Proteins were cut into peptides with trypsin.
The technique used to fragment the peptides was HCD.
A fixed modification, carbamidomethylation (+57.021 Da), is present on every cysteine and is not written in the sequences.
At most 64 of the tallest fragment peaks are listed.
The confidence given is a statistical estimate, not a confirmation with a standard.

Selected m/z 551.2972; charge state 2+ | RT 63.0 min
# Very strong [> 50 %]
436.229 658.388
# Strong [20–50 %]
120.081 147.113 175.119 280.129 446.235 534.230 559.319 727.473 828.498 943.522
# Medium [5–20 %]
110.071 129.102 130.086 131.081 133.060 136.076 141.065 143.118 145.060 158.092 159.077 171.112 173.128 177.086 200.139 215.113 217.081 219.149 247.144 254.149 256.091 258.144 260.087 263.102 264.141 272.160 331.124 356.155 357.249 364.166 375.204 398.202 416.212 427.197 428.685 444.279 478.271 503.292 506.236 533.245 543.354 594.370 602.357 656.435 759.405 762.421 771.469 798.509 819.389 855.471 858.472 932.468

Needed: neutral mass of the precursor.
The expression (m/z − 1.00728) × 2 evaluates to 1100.580 Da.

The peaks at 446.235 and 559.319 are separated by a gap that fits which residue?
The distance between the peaks is 113.084, which fits the residue mass of leucine or isoleucine (L/I), 113.084.

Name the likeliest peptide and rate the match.
ASDGIVLAAER
Assignment confidence: almost certain, 99%

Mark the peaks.
658.388	y6
559.319	y5
175.119	y1
446.235	y4
943.522	y9
828.498	y8
159.077	b2
131.081	a2
331.124	b4
771.469	y7
260.087	internal SDG
141.065	b2-H2O
158.092	y1-NH3
256.091	b3-H2O